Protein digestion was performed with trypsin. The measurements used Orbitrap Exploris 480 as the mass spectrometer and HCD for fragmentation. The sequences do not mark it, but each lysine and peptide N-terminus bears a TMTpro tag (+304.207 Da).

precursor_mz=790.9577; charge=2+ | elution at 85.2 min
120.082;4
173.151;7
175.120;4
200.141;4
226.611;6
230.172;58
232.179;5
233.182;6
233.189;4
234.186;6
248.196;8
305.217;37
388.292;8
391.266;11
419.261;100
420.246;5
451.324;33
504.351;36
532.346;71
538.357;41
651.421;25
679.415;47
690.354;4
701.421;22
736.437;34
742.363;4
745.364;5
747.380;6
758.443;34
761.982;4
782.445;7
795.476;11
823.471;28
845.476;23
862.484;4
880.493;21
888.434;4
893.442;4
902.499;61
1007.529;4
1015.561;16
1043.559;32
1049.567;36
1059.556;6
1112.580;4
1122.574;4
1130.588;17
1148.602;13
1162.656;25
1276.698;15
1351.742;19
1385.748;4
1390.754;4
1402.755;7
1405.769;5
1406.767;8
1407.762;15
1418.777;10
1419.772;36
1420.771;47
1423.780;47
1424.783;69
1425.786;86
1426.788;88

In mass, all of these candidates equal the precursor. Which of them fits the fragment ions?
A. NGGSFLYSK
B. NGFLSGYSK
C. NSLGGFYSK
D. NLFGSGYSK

D, that is, NLFGSGYSK. Matching the b and y ions to the spectrum gives 8 for A, 12 for B, 8 for C and 16 for D.

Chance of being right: 99%
Interpreted peaks:
120.082  imm(F)
305.217  intact tag
391.266  a1
419.261  b1
451.324  y1
504.351  a2
532.346  b2
538.357  y2
651.421  a3
679.415  b3
701.421  y3
736.437  b4
758.443  y4
782.445  p-NH3++
795.476  a5
823.471  b5
845.476  y5
862.484  b6-H2O
880.493  b6
902.499  y6
1015.561  a7
1043.559  b7
1049.567  y7
1112.580  b8-H2O
1130.588  b8
1162.656  y8